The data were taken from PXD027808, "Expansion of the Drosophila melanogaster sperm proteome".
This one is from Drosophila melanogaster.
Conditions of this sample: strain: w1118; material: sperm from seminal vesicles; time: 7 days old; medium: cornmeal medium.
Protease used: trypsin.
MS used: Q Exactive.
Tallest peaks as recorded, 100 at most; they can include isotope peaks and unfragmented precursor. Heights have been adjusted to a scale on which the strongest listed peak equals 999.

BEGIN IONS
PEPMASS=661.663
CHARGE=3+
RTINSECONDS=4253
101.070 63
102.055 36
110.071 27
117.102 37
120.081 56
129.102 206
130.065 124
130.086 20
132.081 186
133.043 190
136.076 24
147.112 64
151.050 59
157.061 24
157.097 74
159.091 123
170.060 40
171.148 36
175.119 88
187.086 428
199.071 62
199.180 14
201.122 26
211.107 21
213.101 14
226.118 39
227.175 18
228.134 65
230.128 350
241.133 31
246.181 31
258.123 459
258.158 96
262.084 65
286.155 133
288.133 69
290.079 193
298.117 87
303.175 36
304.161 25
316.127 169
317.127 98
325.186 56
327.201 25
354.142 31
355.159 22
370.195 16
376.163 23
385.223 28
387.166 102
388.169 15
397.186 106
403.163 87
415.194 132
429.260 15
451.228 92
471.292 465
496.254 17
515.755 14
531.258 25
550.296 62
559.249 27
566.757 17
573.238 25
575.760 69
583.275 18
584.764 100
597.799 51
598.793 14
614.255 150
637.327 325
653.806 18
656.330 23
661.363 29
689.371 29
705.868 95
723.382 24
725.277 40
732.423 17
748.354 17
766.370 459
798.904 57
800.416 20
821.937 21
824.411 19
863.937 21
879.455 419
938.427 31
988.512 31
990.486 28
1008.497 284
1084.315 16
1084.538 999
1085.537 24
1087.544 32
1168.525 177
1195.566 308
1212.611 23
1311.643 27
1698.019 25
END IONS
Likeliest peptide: AWEWVVQPYTHDPQVK
Estimated confidence: 99%
PTMs: none; Elemental formula: C94H131N23O25; Share of listed intensity explained: 44%; Bond coverage: 11 of 15; Source protein: Dynein-1, subspecies f (Dhc98D, Q9VAV5); Organism: Drosophila melanogaster; Order not shown by the fragments: A1-W2, P8-Y9, H11-D12, P13-Q14
Peaks accounted for: [(101.070, "imm Q"), (102.055, "imm E"), (110.071, "imm H"), (129.102, "y1-H2O"), (130.086, "y1-NH3"), (136.076, "imm Y"), (147.112, "y1"), (159.091, "imm W"), (230.128, "a2"), (246.181, "y2"), (258.123, "b2"), (325.186, "internal VQP"), (327.201, "internal VVQ"), (354.142, "internal THD"), (385.223, "internal WVV"), (387.166, "b3"), (388.169, "b3 13C"), (397.186, "internal EWV-H2O"), (415.194, "internal EWV"), (471.292, "y4"), (573.238, "b4"), (597.799, "y10-H2O²⁺"), (614.255, "internal PYTHD"), (656.330, "y11²⁺"), (705.868, "y12²⁺"), (723.382, "y6"), (798.904, "y13²⁺"), (824.411, "y7"), (1084.538, "y9"), (1085.537, "y9 13C"), (1195.566, "y10-NH3"), (1212.611, "y10"), (1311.643, "y11")]